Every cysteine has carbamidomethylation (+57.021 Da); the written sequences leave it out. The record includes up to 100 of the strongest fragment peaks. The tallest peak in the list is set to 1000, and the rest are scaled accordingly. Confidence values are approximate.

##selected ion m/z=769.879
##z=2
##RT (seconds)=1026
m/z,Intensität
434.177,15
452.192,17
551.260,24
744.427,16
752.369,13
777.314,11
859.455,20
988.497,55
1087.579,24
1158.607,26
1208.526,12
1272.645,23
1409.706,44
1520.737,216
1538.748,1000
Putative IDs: {"EHNAVEDANLDLAK": "99%"}
Monoisotopic mass: 1537.7372 Da
Share of listed intensity explained: 85%
Cleavages seen: 8 of 13
Annotation: 744.427 = y7, 859.455 = y8, 988.497 = y9, 1087.579 = y10, 1158.607 = y11, 1272.645 = y12, 1409.706 = y13, 452.192 = b4, 551.260 = b5, 1208.526 = b11, 434.177 = b4-H2O, 777.314 = b7-H2O, 1538.748 = p

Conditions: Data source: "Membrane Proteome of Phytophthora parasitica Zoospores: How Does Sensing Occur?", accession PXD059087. The sample under study is from Phytophthora nicotianae. Conditions of this sample: material: zoospore flagella membrane fraction; time: zoospore stage; medium: V8 liquid medium, then 2% water agar for 7 days, zoospores released in water; extract: membrane-enriched (Mem-PER), SDS-PAGE gel band in-gel tryptic digest. The peptides result from digestion with trypsin. Recorded on timsTOF Pro.